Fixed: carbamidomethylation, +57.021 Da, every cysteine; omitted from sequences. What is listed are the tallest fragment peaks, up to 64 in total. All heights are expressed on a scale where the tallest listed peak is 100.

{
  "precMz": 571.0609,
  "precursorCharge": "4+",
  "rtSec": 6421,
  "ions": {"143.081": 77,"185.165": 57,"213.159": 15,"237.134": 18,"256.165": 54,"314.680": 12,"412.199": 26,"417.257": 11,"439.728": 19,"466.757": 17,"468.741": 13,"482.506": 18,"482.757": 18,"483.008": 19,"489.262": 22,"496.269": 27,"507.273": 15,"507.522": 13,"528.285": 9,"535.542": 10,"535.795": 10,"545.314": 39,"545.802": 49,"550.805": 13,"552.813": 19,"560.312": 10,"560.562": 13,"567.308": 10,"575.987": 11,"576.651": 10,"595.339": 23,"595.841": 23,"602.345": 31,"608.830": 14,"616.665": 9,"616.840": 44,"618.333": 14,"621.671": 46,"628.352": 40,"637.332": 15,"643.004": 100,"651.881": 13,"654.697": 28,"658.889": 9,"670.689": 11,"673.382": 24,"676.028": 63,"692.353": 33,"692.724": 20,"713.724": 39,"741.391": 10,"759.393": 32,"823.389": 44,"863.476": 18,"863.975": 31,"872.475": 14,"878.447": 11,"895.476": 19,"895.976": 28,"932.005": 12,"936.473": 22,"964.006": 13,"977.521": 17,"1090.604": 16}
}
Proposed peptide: (carb)-VLVHNVRELEILMM(ox)QNRK
Assignment confidence: 80%
Fragment ions:
143.08	b1
185.17	int(LV-CO)
213.16	int(LV)
237.13	int(VH)
256.17	b2
412.20	y6 2+
417.26	y3
468.74	y7 2+
482.51	y15 4+
482.76	y15 4+ isotope
483.01	y15 4+ 2nd isotope
507.27	y16 4+
507.52	y16 4+ isotope
528.29	y4-NH3
535.54	y17 4+
535.80	y17 4+ isotope
545.31	y4
616.84	b10 2+
628.35	y5-CH4SO
643.00	y15 3+
673.38	b11 2+
676.03	y16 3+
692.35	y5
713.72	y17 3+
759.39	y6-CH4SO
823.39	y6
863.48	y14-CH4SO 2+
863.98	y14-CH4SO 2+ isotope
872.48	y7-CH4SO
895.48	y14 2+
895.98	y14 2+ isotope
932.01	y15-CH4SO 2+
936.47	y7
964.01	y15 2+

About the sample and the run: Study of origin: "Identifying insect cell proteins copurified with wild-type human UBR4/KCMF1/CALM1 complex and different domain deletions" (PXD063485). This one is from Trichoplusia ni. Experimental condition: strain: High Five cells; material: purified recombinant human UBR4/KCMF1/CALM1 complex with copurified insect proteins; extract: HisTrap affinity and size-exclusion purification. The protease here was trypsin. Spectra were recorded on Orbitrap Exploris 480 using HCD fragmentation.